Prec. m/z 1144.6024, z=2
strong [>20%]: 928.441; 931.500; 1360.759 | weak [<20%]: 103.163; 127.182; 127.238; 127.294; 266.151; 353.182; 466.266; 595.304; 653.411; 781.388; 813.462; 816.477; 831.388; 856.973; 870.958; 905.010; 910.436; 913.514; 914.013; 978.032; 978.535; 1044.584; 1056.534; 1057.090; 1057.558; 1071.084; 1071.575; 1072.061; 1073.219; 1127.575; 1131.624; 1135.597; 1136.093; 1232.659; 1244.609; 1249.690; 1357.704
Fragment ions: 831.388 = y7; 928.441 = y8; 1056.534 = y9; 1244.609 = y11; 1357.704 = y12; 653.411 = b6; 816.477 = b7; 931.500 = b8; 1044.584 = b9; 1131.624 = b10; 1232.659 = b11; 1360.759 = b12; 813.462 = b15 2+; 856.973 = b16 2+; 913.514 = b17 2+; 978.032 = b18 2+; 1071.084 = b19 2+; 910.436 = y8-H2O; 905.010 = b17-NH3 2+; 1135.597 = prec-H2O 2+; 1136.093 = prec-NH3 2+; 266.151 = internal PPA; 353.182 = internal PPAS; 466.266 = internal PPASI; 914.013 = b17 2+ 13C; 978.535 = b18 2+ 13C
Sequences that fit:
- GINRVLYDISTKPPASIEWE (0.99)
PTMs: none
Error: +2.4 ppm
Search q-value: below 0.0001
Organism: Akkermansia muciniphila
Observed mass: 2287.190 Da
Stretches of unproven order: G1-L6, P14-A15

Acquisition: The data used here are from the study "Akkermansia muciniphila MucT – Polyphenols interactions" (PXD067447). Source species: Akkermansia muciniphila ATCC BAA-835. The sample: strain: MucT (ATCC BAA-835); material: cells; medium: basal medium; treatment: vehicle control; time: 12 h. The proteins were cleaved with trypsin. The fragmentation method was HCD, and the measurements were made on Orbitrap Exploris 480.